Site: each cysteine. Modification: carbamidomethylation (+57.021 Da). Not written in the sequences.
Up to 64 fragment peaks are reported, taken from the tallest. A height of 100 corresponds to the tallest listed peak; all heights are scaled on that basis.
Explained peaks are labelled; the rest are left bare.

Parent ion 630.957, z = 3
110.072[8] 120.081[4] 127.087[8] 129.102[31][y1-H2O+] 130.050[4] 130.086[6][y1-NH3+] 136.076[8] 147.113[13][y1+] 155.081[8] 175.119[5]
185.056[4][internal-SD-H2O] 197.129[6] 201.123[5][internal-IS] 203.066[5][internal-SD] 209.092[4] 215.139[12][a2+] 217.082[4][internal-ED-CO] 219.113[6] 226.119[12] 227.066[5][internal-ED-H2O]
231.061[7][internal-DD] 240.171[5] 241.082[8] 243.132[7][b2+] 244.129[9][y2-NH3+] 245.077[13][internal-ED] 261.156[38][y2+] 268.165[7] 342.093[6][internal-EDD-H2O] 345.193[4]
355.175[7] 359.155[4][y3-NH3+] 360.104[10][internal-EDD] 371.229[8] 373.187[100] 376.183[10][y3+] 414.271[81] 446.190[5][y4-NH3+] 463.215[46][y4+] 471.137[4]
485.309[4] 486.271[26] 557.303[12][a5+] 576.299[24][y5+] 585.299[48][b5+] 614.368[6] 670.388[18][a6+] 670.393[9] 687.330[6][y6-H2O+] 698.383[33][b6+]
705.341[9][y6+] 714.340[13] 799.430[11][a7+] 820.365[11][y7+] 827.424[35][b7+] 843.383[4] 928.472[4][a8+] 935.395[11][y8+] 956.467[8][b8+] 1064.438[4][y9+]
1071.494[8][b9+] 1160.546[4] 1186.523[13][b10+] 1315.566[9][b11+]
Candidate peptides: {"IERGELEEDDEISDNK": "99%"}
Calculated mass: 1889.8490 Da | Backbone bonds with an ion: 12 of 15 | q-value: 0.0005 | Precursor neutral mass: 1889.849 Da | Order not fixed by the main ion series: I1-E2, R3-E5

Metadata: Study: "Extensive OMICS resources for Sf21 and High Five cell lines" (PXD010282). The study covers Spodoptera frugiperda and Trichoplusia ni. The sample: strain: Sf21; material: cells; extract: tryptic peptides, high pH reversed-phase prefractionated; method: MaxQuant Andromeda peak list, HCD FTMS. The digesting enzyme was trypsin. These are deconvoluted peaks, so an ion of higher charge, the precursor included, can appear at its 1+ m/z.